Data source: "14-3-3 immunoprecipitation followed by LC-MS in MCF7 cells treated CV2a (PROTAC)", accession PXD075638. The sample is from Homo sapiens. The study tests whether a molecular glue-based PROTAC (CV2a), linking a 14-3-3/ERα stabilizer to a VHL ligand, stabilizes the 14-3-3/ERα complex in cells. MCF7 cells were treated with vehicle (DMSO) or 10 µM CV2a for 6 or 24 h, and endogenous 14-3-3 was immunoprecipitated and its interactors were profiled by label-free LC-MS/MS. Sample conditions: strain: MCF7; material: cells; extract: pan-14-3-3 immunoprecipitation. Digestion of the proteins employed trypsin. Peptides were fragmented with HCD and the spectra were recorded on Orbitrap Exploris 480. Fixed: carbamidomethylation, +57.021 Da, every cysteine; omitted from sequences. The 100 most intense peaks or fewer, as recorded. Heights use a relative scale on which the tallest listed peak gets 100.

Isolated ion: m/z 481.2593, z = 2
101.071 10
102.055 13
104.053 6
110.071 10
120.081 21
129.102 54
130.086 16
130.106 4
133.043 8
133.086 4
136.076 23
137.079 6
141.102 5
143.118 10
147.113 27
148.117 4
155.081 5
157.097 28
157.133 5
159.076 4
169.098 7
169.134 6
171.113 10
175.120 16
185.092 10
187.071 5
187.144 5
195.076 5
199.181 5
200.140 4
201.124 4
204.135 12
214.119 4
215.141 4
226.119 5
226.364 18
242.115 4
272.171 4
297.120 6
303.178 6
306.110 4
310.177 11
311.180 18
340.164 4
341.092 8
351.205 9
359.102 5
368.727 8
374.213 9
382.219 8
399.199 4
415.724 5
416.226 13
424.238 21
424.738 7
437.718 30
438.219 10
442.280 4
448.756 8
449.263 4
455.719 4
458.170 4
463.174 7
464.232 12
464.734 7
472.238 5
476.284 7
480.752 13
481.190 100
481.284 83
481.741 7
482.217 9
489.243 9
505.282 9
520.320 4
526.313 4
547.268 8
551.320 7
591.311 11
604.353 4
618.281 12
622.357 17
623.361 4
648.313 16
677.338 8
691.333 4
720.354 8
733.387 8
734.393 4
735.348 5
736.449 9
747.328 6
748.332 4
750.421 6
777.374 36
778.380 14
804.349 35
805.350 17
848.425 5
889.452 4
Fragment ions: 147.113: y1, 204.135: y2, 351.205: y3, 551.320: y5, 622.357: y6, 750.421: y7, 424.238: y8++, 340.164: b3, 129.102: y1-H2O, 130.086: y1-NH3, 604.353: y6-H2O, 733.387: y7-NH3, 415.724: y8-NH3++, 195.076: b2-NH3, 101.071: imm Q, 120.081: imm F, 130.106: y1-H2O 13C, 148.117: y1 13C, 424.738: y8++ 13C, 623.361: y6 13C, 734.393: y7-NH3 13C
Best match: NPQASLFGK (prob. 0.99)
Modifications: none | Chemical formula: C43H68N12O13 | Theoretical neutral mass: 960.5029 Da | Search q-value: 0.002 | Protein's organism: Homo sapiens